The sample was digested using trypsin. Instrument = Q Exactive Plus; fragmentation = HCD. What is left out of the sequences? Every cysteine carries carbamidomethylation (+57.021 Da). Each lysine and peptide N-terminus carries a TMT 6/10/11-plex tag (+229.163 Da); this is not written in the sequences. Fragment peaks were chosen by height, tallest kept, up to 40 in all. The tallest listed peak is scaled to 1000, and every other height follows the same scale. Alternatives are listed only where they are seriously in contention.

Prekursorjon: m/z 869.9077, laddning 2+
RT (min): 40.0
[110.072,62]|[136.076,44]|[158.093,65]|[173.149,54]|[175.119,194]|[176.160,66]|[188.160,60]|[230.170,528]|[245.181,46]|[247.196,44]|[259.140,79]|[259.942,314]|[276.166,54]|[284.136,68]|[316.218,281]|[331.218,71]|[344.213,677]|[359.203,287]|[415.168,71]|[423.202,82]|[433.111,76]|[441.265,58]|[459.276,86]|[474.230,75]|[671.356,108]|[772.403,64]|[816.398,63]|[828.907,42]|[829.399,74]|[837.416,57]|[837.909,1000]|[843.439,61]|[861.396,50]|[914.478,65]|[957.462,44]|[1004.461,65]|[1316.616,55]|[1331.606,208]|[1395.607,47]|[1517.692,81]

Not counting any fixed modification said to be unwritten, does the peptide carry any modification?
Yes. What should be reported: oxidation on M12.

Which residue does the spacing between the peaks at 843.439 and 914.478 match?
With a residue mass of 71.037, alanine (A) matches the gap of 71.039.

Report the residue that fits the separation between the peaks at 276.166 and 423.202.
The residue mass of methionine (M) with oxidation is 147.035, which matches the gap of 147.036.

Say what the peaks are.
175.119 (y(1) +R); 276.166 (y(2) +T); 423.202 (y(3) +M(ox)); 1395.607 (y(13)); 344.213 (b(1) +N); 441.265 (b(2) +P); 671.356 (b(4) +TE); 772.403 (b(5) +T); 843.439 (b(6) +A); 914.478 (b(7) +A); 1316.616 (b(11)); 158.093 (y(1)-NH3); 259.140 (y(2)-NH3); 359.203 (y(3)-CH4SO); 474.230 (y(4)-CH4SO); 1004.461 (y(10)-CH4SO); 1331.606 (y(13)-CH4SO); 316.218 (a(1)); 837.909 (precursor-CH4SO 2+); 861.396 (precursor-NH3 2+); 230.170 (whole tag)

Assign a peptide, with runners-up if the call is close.
NPTETAASAEDM(ox)TR
Estimated confidence: 0.99

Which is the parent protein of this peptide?
SH3 domain-binding protein 1 (Sh3bp1, P55194), residues 541 to 554 (shared; other genes: 1).

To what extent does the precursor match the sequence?
Calc. m/z 869.9094, error -1.9 ppm.

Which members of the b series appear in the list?
b1, b2, b4, b5, b6, b7 and b11.

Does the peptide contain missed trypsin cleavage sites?
No missed cleavages.